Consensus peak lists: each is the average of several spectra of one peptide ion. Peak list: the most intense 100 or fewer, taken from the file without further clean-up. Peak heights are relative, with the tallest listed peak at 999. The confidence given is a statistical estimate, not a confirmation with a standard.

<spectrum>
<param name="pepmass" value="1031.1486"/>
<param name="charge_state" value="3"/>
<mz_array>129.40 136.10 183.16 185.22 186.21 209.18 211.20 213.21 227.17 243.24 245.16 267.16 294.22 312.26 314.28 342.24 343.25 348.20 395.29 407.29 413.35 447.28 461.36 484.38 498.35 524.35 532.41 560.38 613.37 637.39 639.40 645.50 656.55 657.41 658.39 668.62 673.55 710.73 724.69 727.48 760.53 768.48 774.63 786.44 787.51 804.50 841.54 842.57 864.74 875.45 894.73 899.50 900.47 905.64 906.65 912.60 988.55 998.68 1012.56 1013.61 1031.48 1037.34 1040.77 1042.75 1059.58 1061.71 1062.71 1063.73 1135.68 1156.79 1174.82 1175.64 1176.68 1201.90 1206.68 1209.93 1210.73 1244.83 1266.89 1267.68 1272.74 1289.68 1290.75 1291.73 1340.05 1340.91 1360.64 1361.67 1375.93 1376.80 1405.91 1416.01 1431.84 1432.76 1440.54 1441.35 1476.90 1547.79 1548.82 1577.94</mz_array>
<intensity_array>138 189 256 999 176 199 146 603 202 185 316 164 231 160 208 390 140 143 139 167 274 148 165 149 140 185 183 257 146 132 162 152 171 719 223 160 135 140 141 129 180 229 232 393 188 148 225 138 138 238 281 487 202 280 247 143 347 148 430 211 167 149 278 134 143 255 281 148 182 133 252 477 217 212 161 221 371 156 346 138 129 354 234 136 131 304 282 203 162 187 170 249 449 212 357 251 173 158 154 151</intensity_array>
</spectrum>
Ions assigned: 657.41 [y6] | 786.44 [y7] | 899.50 [y8] | 1012.56 [y9] | 1289.68 [y11] | 1360.64 [y12] | 1431.84 [y13] | 1037.34 [y18²⁺] | 1174.82 [y20²⁺] | 1266.89 [y22²⁺] | 1375.93 [y24²⁺] | 1440.54 [y25²⁺] | 213.21 [b2] | 342.24 [b3] | 413.35 [b4] | 560.38 [b5] | 673.55 [b6] | 1547.79 [b13] | 774.63 [b13²⁺] | 1040.77 [b18²⁺] | 245.16 [y2-H2O] | 395.29 [b4-H2O] | 185.22 [a2] | 314.28 [a3] | 532.41 [a5] | 1175.64 [y10 or b10] | 1272.74 [b11-NH3 or y11-NH3] | 136.10 [imm(Y)] | 658.39 [y6 isotope] | 787.51 [y7 isotope] | 900.47 [y8 isotope] | 1013.61 [y9 isotope] | 1290.75 [y11 isotope] | 1361.67 [y12 isotope] | 1432.76 [y13 isotope] | 1548.82 [b13 isotope]
Hits:
  VIEAFLAC[Carbamidomethyl]DRNEELAANYLLEHAGEED (confidence 99%)
PTMs: carbamidomethylation on C8
Elemental formula: C133H203N35O48S
Theoretical neutral mass: 3090.4240 Da
Explained intensity: 48%
Bond coverage: 15 of 26
Residues the ladder does not order: V1-I2, C8-D9, R10-E13, N17-Y18, H22-D27

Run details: Organism: Zea mays. The experiment used HCD for fragmentation. Fragment m/z values are accurate only to about 0.5.